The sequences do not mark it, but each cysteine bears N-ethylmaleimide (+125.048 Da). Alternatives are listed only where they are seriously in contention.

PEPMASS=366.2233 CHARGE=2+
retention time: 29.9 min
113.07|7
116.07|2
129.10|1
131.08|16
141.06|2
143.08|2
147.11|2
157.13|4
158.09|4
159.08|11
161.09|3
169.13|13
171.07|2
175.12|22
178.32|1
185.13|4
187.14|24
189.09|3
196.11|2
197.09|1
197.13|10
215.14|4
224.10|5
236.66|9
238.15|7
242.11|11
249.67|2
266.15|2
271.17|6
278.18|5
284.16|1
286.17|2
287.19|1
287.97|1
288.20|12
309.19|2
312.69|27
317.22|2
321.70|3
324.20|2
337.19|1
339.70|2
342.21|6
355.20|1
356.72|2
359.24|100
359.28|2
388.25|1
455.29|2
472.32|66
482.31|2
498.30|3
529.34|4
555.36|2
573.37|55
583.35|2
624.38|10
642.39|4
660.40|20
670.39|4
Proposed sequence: ASTIALR - 99%
Chemical formula: C31H58N10O10
Share of listed intensity explained: 78%
Order not fixed by the main ion series: none
Peak identities: 359.24 [y3+], 472.32 [y4+], 573.37 [y5+], 187.14 [internal-TI-CO], 175.12 [y1+], 660.40 [y6+], 131.08 [a2+], 288.20 [y2+], 159.08 [b2+], 242.11 [b3-H2O+], 197.13 [internal-TI-H2O], 236.66 [y4++], 271.17 [y2-NH3+], 342.21 [y3-NH3+], 278.18 [y5-H2O++], 215.14 [internal-TI], 185.13 [internal-IA], 642.39 [y6-H2O+], 157.13 [internal-IA-CO], 158.09 [y1-NH3+], 321.70 [y6-H2O++], 161.09 [internal-ST-CO], 189.09 [internal-ST], 171.07 [internal-ST-H2O], 286.17 [internal-TIA], 455.29 [y4-NH3+], 141.06 [b2-H2O+], 555.36 [y5-H2O+], 287.19 [y5++], 355.20 [b4-H2O+]

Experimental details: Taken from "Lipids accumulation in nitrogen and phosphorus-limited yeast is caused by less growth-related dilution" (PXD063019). Species listed for the study: Yarrowia lipolytica and Rhodotorula toruloides. Cryomilled cells lysed in SDS, reduced, NEM-alkylated, methanol-chloroform precipitated, UPS2 spiked, LysC/trypsin digested, medium-pH reverse-phase fractionated into 24 fractions; label-free DDA on nLC-1200 with Orbitrap Fusion Lumos, 90-min gradient. Recorded for this sample: strain: IFO0880; material: cells; method: label-free data-dependent acquisition, Orbitrap Fusion Lumos. For digestion, trypsin was used. For these spectra the fragmentation method was HCD.